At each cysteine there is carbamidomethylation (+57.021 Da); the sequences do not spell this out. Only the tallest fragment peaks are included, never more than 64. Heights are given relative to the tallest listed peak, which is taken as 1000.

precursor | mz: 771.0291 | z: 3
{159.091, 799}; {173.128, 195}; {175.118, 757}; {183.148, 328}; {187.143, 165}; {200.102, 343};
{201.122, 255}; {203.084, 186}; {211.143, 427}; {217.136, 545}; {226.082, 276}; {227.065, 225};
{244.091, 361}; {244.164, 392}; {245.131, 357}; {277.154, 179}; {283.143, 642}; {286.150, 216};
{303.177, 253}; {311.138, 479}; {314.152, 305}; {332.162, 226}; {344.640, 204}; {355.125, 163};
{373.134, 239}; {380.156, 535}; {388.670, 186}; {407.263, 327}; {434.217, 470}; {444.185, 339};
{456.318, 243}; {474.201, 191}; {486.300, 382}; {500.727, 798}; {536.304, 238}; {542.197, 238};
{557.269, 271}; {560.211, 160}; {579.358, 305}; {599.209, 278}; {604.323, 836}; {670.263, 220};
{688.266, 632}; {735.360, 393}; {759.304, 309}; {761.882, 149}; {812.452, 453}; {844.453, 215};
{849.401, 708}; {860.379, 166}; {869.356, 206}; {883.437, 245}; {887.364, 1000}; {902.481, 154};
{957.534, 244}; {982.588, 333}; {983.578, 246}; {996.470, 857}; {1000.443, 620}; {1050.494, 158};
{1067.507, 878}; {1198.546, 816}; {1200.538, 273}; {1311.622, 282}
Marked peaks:
y1 175.118
y2 303.177
y3 434.217
y5 604.323
y6 735.360
y7 849.401
y8 996.470
y9 1067.507
y10 1198.546
y11 1311.622
b6 560.211
b8 688.266
b9 759.304
b10 887.364
b11 1000.443
y2-NH3 286.150
b6-H2O 542.197
b8-H2O 670.263
b10-H2O 869.356
internal-AQ 200.102
internal-MA 203.084
internal-LM-CO 217.136
internal-LM 245.131
Best match: PSCGSAGAAQLLMAFNMGLMQR
Match confidence: confident
Runners-up: n/a
Modified residues: only the fixed ones
Formula: C96H159N29O29S4
Monoisotopic mass: 2310.0741 Da
Share of listed intensity explained: 47%
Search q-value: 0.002
Protein match: 2Fe-2S Ferredoxin (NITMOv2_1739, A0A0K2GBB0)
Location: 22-43
Observed mass: 2310.065 Da

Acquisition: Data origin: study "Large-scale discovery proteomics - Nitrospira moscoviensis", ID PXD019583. The biological material was derived from Nitrospira moscoviensis. Experimental condition: run type: fraction series; strain: M-1; genome: NZ_CP011801.1; material: cells; medium: NOB mineral salts medium with nitrite; setting: membrane bioreactor, steady state; extract: soluble protein fraction, high pH reversed-phase fractionated; fraction: high pH fraction 8. Digestion was done with trypsin. The experiment used Q Exactive as its mass spectrometer.